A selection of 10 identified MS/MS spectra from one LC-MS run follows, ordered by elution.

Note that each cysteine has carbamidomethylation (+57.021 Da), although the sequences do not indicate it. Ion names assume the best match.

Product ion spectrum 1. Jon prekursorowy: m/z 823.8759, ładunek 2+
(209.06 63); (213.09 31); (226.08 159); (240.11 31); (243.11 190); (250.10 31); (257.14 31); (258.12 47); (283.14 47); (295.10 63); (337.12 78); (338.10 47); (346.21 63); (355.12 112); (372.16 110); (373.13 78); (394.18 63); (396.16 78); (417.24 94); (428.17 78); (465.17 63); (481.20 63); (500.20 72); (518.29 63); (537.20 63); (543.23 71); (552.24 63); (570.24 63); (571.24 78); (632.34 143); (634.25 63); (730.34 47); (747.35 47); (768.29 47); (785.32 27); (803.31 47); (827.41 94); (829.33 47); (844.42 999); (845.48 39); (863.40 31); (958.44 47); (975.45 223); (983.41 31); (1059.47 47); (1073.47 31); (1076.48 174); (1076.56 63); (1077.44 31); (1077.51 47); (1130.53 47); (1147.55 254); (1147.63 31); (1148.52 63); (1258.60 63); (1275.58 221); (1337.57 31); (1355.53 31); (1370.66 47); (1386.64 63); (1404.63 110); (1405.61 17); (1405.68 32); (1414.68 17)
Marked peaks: 226.08 = b2-NH3+, 243.11 = b2+, 346.21 = y3+, 355.12 = b3-NH3+, 372.16 = b3+, 417.24 = y4+, 500.20 = b4+, 518.29 = y5+, 570.24 = internal-PDNTAA, 571.24 = b5+, 632.34 = y6+, 730.34 = y7-NH3+, 747.35 = y7+, 785.32 = b7-H2O+, 803.31 = b7+, 827.41 = y8-NH3+, 844.42 = y8+, 958.44 = y9-NH3+, 975.45 = y9+, 1059.47 = y10-NH3+, 1076.48 = y10+, 1130.53 = y11-NH3+, 1147.55 = y11+, 1275.58 = y12+, 1355.53 = b13-NH3+, 1386.64 = y13-H2O+, 1404.63 = y13+
Candidate peptides:
  NQEQATMPDNTAAQK - 99%
Mods: none; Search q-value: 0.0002; Measured neutral mass: 1645.737 Da

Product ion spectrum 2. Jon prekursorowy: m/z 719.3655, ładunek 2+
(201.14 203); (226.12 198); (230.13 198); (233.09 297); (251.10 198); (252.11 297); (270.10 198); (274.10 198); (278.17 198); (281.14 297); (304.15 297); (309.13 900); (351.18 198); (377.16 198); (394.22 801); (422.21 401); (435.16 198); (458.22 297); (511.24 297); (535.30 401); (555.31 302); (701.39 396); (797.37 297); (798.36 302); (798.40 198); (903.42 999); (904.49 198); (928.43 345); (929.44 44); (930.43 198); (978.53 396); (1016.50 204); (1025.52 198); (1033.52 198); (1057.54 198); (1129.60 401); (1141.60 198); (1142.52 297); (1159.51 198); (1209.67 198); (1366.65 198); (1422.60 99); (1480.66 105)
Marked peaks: 252.11 = internal-GGH, 309.13 = b4+, 394.22 = a5+, 422.21 = b5+, 511.24 = b10-NH3++, 535.30 = b6+, 903.42 = y7+, 1016.50 = y8+, 1129.60 = y9+
Candidate peptides:
  GGGHILPYDQPQR - 90%
Mods: none; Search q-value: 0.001; From protein: Probable serine carboxypeptidase CPVL (cpvl, A0A8C7LQ91); Species: Oncorhynchus mykiss; Measured neutral mass: 1436.716 Da

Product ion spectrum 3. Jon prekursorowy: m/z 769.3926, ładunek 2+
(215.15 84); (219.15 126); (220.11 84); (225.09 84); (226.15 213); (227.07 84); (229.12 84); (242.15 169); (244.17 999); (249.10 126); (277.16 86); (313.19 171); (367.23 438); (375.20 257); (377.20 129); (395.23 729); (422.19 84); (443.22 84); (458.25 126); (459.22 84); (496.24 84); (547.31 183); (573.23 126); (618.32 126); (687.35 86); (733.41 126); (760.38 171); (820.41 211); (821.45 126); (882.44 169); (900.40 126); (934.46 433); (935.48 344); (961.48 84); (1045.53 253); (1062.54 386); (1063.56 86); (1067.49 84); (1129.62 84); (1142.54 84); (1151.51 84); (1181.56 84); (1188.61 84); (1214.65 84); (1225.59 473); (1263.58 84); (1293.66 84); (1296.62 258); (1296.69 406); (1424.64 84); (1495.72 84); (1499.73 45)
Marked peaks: 242.15 = b2+, 313.19 = b3+, 377.20 = y3+, 458.25 = b4-H2O+, 459.22 = b4-NH3+, 547.31 = y5+, 733.41 = y6+, 760.38 = precursor-H2O++, 820.41 = y7+, 934.46 = y8+, 1062.54 = y9+, 1225.59 = y10+, 1296.62 = y11+
Candidate peptides:
  QLAYQNSWGITTR - 90%
Mods: none; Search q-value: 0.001; Measured neutral mass: 1536.771 Da

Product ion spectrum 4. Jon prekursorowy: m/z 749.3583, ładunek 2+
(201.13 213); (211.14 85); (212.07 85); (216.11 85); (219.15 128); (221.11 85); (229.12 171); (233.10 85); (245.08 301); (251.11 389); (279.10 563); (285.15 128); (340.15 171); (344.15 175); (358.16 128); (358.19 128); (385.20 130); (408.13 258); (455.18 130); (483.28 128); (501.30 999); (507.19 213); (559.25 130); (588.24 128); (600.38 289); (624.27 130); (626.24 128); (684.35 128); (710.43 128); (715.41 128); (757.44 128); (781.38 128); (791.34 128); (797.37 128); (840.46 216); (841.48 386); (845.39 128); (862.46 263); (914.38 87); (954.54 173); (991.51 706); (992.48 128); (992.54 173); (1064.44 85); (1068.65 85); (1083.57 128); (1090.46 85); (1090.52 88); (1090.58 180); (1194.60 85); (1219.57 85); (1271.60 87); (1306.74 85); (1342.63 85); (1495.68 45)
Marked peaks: 251.11 = a2+, 358.16 = internal-EVE, 408.13 = b3+, 501.30 = y5+, 600.38 = y6+, 862.46 = y8+, 991.51 = y9+, 1090.58 = y10+
Candidate peptides:
  YDEVEFDVPIGSK - 90%
Mods: none; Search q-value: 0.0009; Measured neutral mass: 1496.702 Da

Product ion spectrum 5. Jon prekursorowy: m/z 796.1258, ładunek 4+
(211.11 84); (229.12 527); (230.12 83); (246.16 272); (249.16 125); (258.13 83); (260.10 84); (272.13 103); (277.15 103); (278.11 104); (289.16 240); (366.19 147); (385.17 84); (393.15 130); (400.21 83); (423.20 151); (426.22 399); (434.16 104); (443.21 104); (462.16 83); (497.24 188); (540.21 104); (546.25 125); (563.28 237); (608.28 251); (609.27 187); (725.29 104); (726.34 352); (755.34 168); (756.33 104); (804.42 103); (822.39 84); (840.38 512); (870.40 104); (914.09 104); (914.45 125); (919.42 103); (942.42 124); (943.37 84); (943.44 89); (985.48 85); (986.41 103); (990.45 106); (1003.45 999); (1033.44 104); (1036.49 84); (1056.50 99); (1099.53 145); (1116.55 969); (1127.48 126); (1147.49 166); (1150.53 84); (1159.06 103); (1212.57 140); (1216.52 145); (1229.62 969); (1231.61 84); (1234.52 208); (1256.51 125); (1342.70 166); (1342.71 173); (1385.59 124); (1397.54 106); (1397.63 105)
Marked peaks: 211.11 = b2-H2O+, 229.12 = b2+, 272.13 = y3-NH3+, 278.11 = internal-YN, 289.16 = y3+, 423.20 = internal-PSTH, 426.22 = y4+, 443.21 = b4+, 546.25 = y5-NH3+, 563.28 = y5+, 608.28 = internal-PSTHGQ, 726.34 = y6+, 840.38 = y7+, 919.42 = b24+++, 986.41 = y8-NH3+, 1003.45 = y8+, 1033.44 = b10-NH3+, 1116.55 = y9+, 1150.53 = y20-NH3++, 1159.06 = y20++, 1212.57 = y10-NH3+, 1229.62 = y10+, 1342.70 = y11+
Candidate peptides:
  VEVDPSTHGQFYGGDSYIILYNYHHGGR - 90%
Mods: none; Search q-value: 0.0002; Measured neutral mass: 3180.474 Da

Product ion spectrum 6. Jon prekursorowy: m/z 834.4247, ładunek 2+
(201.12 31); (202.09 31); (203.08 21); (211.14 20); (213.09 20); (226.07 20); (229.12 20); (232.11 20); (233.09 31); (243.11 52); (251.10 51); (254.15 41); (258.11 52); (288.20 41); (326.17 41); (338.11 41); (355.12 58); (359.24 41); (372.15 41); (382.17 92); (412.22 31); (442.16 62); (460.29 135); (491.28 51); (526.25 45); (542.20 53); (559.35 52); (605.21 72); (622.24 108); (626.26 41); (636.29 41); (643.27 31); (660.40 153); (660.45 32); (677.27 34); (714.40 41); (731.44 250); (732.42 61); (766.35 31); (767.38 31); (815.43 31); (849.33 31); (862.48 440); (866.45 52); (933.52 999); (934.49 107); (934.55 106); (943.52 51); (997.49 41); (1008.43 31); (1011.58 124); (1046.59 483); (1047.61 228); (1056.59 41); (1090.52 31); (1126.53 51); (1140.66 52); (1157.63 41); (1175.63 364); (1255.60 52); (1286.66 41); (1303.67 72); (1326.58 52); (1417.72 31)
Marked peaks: 233.09 = b2-H2O+, 243.11 = internal-NQ, 251.10 = b2+, 258.11 = internal-QE, 288.20 = y2+, 359.24 = y3+, 372.15 = internal-NQE, 460.29 = y4+, 559.35 = y5+, 605.21 = b5-NH3+, 622.24 = b5+, 660.40 = y6+, 714.40 = y7-NH3+, 731.44 = y7+, 862.48 = y8+, 933.52 = y9+, 1008.43 = b9+, 1046.59 = y10+, 1157.63 = y11-H2O+, 1175.63 = y11+, 1286.66 = y12-NH3+, 1417.72 = y13+
Candidate peptides:
  YSNQEIAMATVTALR - 99%
Mods: none; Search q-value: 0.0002; Measured neutral mass: 1666.835 Da

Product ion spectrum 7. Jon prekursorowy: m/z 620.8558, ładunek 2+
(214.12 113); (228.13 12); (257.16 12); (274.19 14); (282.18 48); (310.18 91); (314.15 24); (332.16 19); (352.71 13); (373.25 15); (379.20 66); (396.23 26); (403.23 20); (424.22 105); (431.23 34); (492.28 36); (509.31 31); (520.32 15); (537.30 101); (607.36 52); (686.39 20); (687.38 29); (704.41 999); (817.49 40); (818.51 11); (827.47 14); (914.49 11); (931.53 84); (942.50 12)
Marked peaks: 214.12 = internal-VN, 257.16 = y2-NH3+, 274.19 = y2+, 282.18 = a3+, 310.18 = b3+, 314.15 = internal-PSF-H2O, 332.16 = internal-PSF, 352.71 = y6++, 373.25 = y3+, 396.23 = a4+, 424.22 = b4+, 431.23 = internal-PSFV, 509.31 = a5+, 520.32 = y4+, 537.30 = b5+, 607.36 = y5+, 686.39 = y6-H2O+, 687.38 = y6-NH3+, 704.41 = y6+, 817.49 = y7+, 931.53 = y8+
Candidate peptides:
  (pyro)-QVVNIPSFVVR - 99%
Mods: cyclisation to pyroglutamate on the N-terminus; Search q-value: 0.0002; Measured neutral mass: 1239.697 Da

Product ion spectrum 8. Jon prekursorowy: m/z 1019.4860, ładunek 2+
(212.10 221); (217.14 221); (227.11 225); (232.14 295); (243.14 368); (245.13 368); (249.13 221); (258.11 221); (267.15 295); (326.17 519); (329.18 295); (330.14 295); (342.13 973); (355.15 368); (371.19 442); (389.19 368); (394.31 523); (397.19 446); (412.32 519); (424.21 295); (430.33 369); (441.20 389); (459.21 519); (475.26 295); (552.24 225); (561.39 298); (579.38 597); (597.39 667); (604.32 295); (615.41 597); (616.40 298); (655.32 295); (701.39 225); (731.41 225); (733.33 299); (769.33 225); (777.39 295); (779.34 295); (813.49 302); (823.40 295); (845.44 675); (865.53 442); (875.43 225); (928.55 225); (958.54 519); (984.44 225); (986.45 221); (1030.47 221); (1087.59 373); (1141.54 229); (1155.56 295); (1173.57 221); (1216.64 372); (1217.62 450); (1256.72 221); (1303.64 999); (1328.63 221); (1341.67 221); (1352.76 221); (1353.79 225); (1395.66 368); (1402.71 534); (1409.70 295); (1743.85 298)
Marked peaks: 267.15 = a2+, 475.26 = y4+, 845.44 = y7+, 958.54 = y8+, 1087.59 = y9+, 1303.64 = y11+, 1402.71 = y12+, 1743.85 = y15+
Candidate peptides:
  FFPEDVSEELIQEATQR - 90%
Mods: none; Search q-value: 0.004; Measured neutral mass: 2036.957 Da

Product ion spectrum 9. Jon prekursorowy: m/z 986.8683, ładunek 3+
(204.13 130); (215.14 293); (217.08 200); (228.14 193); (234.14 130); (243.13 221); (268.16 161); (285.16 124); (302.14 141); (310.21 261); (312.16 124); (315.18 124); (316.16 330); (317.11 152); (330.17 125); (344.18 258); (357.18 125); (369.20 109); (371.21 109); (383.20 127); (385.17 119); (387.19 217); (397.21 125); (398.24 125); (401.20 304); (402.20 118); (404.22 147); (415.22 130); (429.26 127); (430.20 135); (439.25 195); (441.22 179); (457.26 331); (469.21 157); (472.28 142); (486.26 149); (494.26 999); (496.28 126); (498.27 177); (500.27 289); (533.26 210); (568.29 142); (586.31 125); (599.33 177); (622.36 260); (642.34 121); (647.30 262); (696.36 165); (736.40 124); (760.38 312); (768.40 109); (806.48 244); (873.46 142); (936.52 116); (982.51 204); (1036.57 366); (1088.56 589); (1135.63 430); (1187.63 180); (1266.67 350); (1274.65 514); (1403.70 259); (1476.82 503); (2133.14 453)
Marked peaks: 228.14 = internal-GIG, 234.14 = y2+, 268.16 = b3-H2O+, 285.16 = internal-NIG, 302.14 = internal-TEA, 312.16 = internal-ITD-H2O, 317.11 = internal-GGSD, 330.17 = internal-ITD, 383.20 = b4-H2O+, 397.21 = y3+, 401.20 = b4+, 415.22 = internal-TDVV, 494.26 = y4+, 500.27 = b5+, 599.33 = b6+, 622.36 = y5+, 696.36 = b7-NH3+, 806.48 = y7+, 1036.57 = y9+, 1135.63 = y10+, 1266.67 = y11+, 1476.82 = y13+, 2133.14 = y21+
Candidate peptides:
  AITDVVNIGIGGSDLGPLMVTEALKPYSK - 90%
Mods: none; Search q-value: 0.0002; From protein: Glucose-6-phosphate isomerase (gpia, A0A8C7PFP7); Species: Oncorhynchus mykiss; Measured neutral mass: 2957.583 Da

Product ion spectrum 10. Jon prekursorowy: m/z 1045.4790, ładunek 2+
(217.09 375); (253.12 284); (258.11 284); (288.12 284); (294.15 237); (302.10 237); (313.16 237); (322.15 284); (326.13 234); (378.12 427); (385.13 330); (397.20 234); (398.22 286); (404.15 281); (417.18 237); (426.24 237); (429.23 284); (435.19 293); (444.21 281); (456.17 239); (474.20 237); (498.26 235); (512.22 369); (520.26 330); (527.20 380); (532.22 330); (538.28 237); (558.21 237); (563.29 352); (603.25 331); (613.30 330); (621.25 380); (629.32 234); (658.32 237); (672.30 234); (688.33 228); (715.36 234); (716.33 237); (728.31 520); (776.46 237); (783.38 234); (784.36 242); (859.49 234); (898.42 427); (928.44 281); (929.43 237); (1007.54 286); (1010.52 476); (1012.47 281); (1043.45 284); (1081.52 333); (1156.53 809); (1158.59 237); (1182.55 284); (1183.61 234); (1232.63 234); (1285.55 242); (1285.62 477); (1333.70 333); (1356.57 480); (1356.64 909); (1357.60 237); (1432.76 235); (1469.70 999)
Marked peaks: 302.10 = internal-DDA, 397.20 = y3+, 417.18 = b4-H2O+, 435.19 = b4+, 621.25 = b6+, 716.33 = b7-H2O+, 728.31 = y6+, 1043.45 = y9+, 1156.53 = y10+, 1356.64 = y12+, 1469.70 = y13+
Candidate peptides:
  TAFDDAIAELDSLSEDSYK - 90%
Mods: none; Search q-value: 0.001; From protein: 14-3-3 domain-containing protein (LOC110525153, A0A8K9XST0); Species: Oncorhynchus mykiss; Measured neutral mass: 2088.943 Da

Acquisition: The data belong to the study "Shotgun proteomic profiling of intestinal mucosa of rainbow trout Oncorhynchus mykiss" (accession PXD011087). The analysed material came from Oncorhynchus mykiss. Rainbow trout were bath-exposed to Yersinia ruckeri biotype 1 (CSF007-82) or biotype 2 (A7959-11), or mock-exposed to sterile broth, and the posterior intestinal mucosa was sampled to profile proteome changes. Pools of three fish form three biological replicates per group; these runs are the information-dependent acquisition runs at 3 days post exposure. Digestion was done with trypsin. For these measurements the instrument was TripleTOF 5600.